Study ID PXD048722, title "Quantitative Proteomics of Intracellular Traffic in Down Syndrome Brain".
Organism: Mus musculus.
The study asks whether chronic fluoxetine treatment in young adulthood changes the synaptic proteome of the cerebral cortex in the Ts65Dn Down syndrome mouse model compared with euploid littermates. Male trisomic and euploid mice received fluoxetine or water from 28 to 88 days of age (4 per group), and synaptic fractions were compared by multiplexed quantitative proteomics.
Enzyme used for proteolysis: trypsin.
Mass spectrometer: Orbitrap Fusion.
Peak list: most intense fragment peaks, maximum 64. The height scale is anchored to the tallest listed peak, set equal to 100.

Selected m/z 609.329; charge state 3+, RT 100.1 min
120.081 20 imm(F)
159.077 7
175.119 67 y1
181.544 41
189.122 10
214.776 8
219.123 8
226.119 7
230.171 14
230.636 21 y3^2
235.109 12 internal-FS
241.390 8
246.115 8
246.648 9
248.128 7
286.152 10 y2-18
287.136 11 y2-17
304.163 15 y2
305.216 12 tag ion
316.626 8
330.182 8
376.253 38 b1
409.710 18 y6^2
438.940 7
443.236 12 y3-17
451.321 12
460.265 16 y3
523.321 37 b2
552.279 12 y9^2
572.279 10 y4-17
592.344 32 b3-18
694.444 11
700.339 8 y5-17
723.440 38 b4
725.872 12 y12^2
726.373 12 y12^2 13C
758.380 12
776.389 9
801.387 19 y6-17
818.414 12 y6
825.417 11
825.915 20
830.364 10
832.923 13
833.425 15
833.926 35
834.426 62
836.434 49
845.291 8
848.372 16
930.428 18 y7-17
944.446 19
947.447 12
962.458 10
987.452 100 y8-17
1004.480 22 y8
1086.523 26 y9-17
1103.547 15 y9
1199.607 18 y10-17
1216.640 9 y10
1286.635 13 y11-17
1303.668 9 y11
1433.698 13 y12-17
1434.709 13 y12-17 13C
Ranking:
1. (tmtpro)-AFSLVGETQERER [very high]
Modified residues: a TMTpro tag on the N-terminus
Intensity explained: 60%
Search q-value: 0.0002
Protein's organism: Mus musculus
Order not fixed by the main ion series: G6-E7, T8-E10